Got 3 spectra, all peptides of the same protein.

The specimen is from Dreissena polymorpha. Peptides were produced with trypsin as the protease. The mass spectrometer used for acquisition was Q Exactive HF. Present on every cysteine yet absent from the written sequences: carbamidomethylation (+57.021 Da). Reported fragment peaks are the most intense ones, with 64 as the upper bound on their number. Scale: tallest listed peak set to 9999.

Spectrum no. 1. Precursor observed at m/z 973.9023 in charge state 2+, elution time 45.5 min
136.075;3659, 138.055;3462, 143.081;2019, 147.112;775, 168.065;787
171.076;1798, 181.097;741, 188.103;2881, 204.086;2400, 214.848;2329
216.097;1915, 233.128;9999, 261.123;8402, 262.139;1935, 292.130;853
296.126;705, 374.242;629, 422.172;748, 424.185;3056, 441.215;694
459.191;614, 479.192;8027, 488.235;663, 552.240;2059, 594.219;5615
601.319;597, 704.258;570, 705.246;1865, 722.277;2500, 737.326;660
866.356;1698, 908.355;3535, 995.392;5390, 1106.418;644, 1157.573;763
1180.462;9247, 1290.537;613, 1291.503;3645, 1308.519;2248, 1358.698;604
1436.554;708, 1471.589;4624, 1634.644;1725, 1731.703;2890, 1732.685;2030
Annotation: 147.11 -> y1 +K | 262.14 -> y2 +D | 422.17 -> y3 +C | 479.19 -> y4 +G | 594.22 -> y5 +D | 722.28 -> y6 +Q | 908.36 -> y7 +W | 995.39 -> y8 +S | 1180.46 -> y10 +GQ | 1308.52 -> y11 +Q | 1471.59 -> y12 +Y | 1634.64 -> y13 +Y | 1731.70 -> y14 +P | 866.36 -> y14 2+ | 216.10 -> b2 +NT | 704.26 -> y6-H2O | 705.25 -> y6-NH3 | 1106.42 -> y9-NH3 | 1291.50 -> y11-NH3 | 296.13 -> b3-NH3 | 459.19 -> b4-NH3 | 188.10 -> a2 | 233.13 -> internal-PY-CO | 261.12 -> internal-PY | 292.13 -> internal-YQ | 424.19 -> internal-PYY | 552.24 -> internal-PYYQ | 737.33 -> internal-PYYQGQ | 136.08 -> immonium Y
Call: NTPYYQGQSWQDGCDK, probability 99%

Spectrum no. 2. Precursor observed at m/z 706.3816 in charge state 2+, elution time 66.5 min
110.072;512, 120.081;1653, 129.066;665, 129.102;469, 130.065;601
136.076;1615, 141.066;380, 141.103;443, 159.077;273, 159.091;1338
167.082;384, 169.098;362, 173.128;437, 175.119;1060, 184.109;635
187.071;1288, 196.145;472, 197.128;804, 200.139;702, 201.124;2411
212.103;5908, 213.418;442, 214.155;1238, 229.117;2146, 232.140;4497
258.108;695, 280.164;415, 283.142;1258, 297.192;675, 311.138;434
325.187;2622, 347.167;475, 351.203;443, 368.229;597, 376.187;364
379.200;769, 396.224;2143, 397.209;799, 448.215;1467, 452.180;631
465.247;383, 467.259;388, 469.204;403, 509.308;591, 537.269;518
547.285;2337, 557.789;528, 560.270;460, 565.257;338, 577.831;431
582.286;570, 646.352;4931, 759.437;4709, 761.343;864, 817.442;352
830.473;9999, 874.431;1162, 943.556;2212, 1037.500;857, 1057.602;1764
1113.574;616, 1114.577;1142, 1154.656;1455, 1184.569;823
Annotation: 175.12 -> y1 +R | 232.14 -> y2 +G | 347.17 -> y3 +D | 448.22 -> y4 +T | 547.29 -> y5 +V | 646.35 -> y6 +V | 759.44 -> y7 +I | 830.47 -> y8 +A | 943.56 -> y9 +I | 1057.60 -> y10 +N | 1154.66 -> y11 +P | 577.83 -> y11 2+ | 187.07 -> b2 +AD | 258.11 -> b3 +A | 469.20 -> b5 +PN | 582.29 -> b6 +I | 452.18 -> b5-NH3 | 565.26 -> b6-NH3 | 159.08 -> a2 | 141.10 -> internal-AP-CO | 169.10 -> internal-AP | 173.13 -> internal-VT-CO | 184.11 -> internal-PN-CO | 201.12 -> internal-VT | 212.10 -> internal-PN | 283.14 -> internal-APN | 325.19 -> internal-PNI | 396.22 -> internal-APNI | 509.31 -> internal-PNIAI
Call: ADAPNIAIVVTDGR, probability 99%
Likely co-fragmented peptide: VEFYLNSYSYK, charge 2, m/z 706.84; its peaks: 229.12 -> b2 | 376.19 -> b3 | 397.21 -> y3 | 560.27 -> y4 | 761.34 -> y6 | 874.43 -> y7 | 1037.50 -> y8 | 1184.57 -> y9

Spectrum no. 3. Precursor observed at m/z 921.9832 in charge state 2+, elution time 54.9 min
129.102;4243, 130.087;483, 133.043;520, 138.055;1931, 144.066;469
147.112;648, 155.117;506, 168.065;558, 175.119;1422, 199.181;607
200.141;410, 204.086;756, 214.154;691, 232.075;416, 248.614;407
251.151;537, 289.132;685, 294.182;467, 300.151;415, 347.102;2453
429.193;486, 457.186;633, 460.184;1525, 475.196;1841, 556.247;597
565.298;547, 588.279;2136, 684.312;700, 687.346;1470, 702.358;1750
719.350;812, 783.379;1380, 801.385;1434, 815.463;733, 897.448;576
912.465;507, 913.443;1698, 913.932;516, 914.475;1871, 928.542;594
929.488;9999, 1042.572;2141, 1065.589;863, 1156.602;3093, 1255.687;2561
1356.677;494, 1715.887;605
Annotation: 147.11 -> y1 +K | 719.35 -> y6 | 929.49 -> y8 +PL | 1042.57 -> y9 +L | 1156.60 -> y10 +N | 1255.69 -> y11 +V | 289.13 -> b2 +KC | 475.20 -> b4 +AD | 588.28 -> b5 +I | 687.35 -> b6 +V | 801.39 -> b7 +N | 914.48 -> b8 +L | 129.10 -> y1-H2O | 130.09 -> y1-NH3 | 912.47 -> y8-NH3 | 457.19 -> b4-H2O | 783.38 -> b7-H2O | 897.45 -> b8-NH3 | 232.08 -> internal-CA | 347.10 -> internal-CAD | 460.18 -> internal-CADI | 684.31 -> internal-PLGCQQ | 133.04 -> immonium C(cam)
Call: KCADIVNLPLGCQQVK, probability 99%

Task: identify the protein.
Uncharacterized protein (DPMN_176532, A0A9D4E9N2).